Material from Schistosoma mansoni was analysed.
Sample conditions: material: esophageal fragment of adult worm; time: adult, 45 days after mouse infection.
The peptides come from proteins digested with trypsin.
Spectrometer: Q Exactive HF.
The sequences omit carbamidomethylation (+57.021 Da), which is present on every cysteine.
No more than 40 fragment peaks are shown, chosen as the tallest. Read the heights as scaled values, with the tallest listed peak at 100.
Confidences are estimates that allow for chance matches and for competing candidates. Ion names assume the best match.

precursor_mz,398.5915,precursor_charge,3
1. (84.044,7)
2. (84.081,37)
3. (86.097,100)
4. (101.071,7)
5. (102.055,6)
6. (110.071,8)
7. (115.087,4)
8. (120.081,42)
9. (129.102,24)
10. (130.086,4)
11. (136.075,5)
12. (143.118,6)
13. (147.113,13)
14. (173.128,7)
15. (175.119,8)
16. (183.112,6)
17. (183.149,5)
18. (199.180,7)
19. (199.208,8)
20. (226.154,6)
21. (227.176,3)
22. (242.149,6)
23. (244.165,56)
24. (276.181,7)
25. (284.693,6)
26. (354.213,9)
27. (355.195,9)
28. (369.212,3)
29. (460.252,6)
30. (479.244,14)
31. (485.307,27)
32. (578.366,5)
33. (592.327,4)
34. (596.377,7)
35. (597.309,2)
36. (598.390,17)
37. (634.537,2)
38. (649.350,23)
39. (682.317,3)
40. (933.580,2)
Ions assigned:
m/z 147.113: y1 +K
m/z 244.165: y2 +P
m/z 485.307: y4 +IQ
m/z 598.390: y5 +I
m/z 129.102: b2++ +KK
m/z 242.149: b4++ +EP
m/z 596.377: b5 +L
m/z 130.086: y1-NH3
m/z 226.154: y2-H2O
m/z 354.213: y3-H2O
m/z 355.195: y3-NH3
m/z 369.212: b3-NH3
m/z 578.366: b5-H2O
m/z 933.580: b8-NH3
m/z 199.180: int. LI-CO
m/z 227.176: int. LI
m/z 84.044: E-H2O immonium
m/z 84.081: K-NH3 immonium
m/z 86.097: L/I immonium
m/z 101.071: Q immonium
m/z 102.055: E immonium
Sequence: KKEPLIIQPK (0.99)
Calculated mass: 1192.7543 Da | Mass error: -1.4 ppm | Intensity explained: 68% | Cleavages seen: 6 of 9 | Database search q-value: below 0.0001